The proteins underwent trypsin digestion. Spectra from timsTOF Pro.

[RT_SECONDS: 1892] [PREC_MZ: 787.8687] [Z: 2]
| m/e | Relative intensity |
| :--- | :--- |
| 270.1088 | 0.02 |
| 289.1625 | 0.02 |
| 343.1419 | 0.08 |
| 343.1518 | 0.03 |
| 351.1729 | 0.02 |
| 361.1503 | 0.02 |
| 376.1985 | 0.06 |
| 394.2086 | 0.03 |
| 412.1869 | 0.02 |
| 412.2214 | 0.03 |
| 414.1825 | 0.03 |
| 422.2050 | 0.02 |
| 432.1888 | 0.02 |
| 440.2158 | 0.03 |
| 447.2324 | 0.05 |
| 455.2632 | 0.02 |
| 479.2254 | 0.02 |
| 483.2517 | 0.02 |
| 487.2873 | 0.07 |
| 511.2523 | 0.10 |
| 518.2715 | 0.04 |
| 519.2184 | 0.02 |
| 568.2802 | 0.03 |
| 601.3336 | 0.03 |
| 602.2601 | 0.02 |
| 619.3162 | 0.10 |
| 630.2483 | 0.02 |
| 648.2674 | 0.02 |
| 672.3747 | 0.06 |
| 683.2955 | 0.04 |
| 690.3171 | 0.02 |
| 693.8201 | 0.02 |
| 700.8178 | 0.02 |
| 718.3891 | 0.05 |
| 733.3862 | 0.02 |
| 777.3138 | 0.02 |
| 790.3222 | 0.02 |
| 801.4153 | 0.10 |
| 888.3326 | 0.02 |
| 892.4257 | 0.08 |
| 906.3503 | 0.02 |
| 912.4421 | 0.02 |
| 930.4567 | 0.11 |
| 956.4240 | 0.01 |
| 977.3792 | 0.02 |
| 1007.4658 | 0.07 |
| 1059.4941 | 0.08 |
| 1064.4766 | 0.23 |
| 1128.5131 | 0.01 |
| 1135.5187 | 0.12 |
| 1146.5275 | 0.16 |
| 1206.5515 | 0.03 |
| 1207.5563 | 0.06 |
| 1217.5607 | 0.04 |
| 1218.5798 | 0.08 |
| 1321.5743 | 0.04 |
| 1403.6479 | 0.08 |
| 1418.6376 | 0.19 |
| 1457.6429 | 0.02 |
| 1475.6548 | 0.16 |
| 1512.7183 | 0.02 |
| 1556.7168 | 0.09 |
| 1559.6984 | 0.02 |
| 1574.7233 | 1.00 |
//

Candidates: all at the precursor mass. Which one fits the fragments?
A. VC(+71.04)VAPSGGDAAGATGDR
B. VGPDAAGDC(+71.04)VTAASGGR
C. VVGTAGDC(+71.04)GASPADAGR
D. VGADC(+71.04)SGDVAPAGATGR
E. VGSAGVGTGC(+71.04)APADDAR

Select B (VGPDAAGDC(+71.04)VTAASGGR). Ion types: b and y; matched: 1 for A, 20 for B, 1 for C, 2 for D and 2 for E.

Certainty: 99%
Peak assignments: y3 = 289.1625, y4 = 376.1985, y5 = 447.2324, y6 = 518.2715, y7 = 619.3162, y8 = 718.3891, y9 = 892.4257, y10 = 1007.4658, y11 = 1064.4766, y12 = 1135.5187, y13 = 1206.5515, y14 = 1321.5743, y15 = 1418.6376, y16 = 1475.6548, b5 = 440.2158, b6 = 511.2523, b7 = 568.2802, b8 = 683.2955, b10 = 956.4240, b12 = 1128.5131, y15-H2O++ = 700.8178, y16-H2O = 1457.6429, b4-H2O = 351.1729, b5-H2O = 422.2050, a5 = 412.2214, p = 1574.7233, internal-GPD = 270.1088, internal-PDAAG = 412.1869